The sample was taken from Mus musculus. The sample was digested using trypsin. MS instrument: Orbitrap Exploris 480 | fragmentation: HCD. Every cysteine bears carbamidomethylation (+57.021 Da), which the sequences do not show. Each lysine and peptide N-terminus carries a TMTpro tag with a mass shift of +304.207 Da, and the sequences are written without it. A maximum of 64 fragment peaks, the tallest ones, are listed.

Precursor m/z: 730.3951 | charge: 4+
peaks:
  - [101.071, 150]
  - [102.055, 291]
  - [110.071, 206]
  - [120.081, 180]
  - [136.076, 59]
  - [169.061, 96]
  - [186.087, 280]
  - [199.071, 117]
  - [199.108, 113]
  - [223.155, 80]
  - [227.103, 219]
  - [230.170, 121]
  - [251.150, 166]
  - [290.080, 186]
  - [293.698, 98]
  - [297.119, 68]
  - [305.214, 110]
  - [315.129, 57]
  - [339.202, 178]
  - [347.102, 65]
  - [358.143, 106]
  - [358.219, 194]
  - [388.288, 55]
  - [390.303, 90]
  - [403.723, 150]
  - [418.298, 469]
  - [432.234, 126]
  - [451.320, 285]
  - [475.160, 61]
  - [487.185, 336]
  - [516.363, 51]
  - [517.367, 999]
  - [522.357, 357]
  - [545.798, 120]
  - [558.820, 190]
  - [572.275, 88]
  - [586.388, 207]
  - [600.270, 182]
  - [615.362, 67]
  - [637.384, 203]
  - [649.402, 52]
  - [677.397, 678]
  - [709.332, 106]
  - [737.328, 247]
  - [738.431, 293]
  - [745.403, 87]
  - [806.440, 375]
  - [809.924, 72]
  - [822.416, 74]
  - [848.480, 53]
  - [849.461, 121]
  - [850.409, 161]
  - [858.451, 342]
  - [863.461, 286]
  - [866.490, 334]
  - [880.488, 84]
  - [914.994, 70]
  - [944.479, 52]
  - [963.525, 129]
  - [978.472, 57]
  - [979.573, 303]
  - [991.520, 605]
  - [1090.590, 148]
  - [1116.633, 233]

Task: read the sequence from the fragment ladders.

With a charge of 4+, the precursor at m/z 730.3951 amounts to 2917.551 Da as a neutral molecule.

y series | from C-terminus | start H2O + H+ (19.018):
y1 451.320: +432.302 = K(+304.21)
y2 522.357: +71.037 = A
y3 637.384: +115.027 = D
y4 738.431: +101.047 = T
y5 866.490: +128.059 = Q
y6 979.573: +113.083 = L/I
y7 1116.633: +137.060 = H
Intact peptide (MH+) less the final y ion: 1801.93 = a gap, not read here

For the b series, read from the N-terminus and start from a proton (1.007):
b1 418.298: +417.291 = L/I with the terminal +304.21
b2 517.367: +99.069 = V
b3 677.397: +160.030 = C(+57.02)
b4 806.440: +129.043 = E
b5 863.461: +57.021 = G
b6 991.520: +128.059 = Q
b7 1090.590: +99.070 = V

b 1090.590 plus y 1116.633 differs from the neutral mass plus two protons by 712.34 = a gap, not read here

The steps fix LVCEGQV{712.34}HLQTDAK, where a mass stands for residues that they leave open. L = Leu or Ile.

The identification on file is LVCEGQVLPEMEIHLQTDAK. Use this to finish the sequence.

LPEMEI accounts for the 712.34 gap (calc. 712.347).
The peptide's calculated mass is 2917.554 Da.

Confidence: very high
Peaks accounted for: {"Imm-Q": 101.071, "Imm-E": 102.055, "Imm-H": 110.071, "internal GQ": 186.087, "internal PE-CO": 199.108, "internal IH-CO": 223.155, "internal PE": 227.103, "internal IH": 251.150, "internal CE": 290.080, "internal EGQ-H2O": 297.119, "tag ion": 305.214, "internal EGQ": 315.129, "internal CEG": 347.102, "internal PEM": 358.143, "a1": 390.303, "b1": 418.298, "y1": 451.320, "internal CEGQ": 475.160, "internal PEME": 487.185, "b2": 517.367, "y2": 522.357, "y7^2+": 558.820, "internal PEMEI": 600.270, "y8^2+": 615.362, "y3": 637.384, "a3": 649.402, "b3": 677.397, "internal PEMEIH": 737.328, "y4": 738.431, "y10^2+": 745.403, "b4": 806.440, "y11^2+": 809.924, "y5-H2O": 848.480, "y5-NH3": 849.461, "y12^2+": 858.451, "b5": 863.461, "y5": 866.490, "y13^2+": 914.994, "a6": 963.525, "y6": 979.573, "b6": 991.520, "b7": 1090.590, "y7": 1116.633}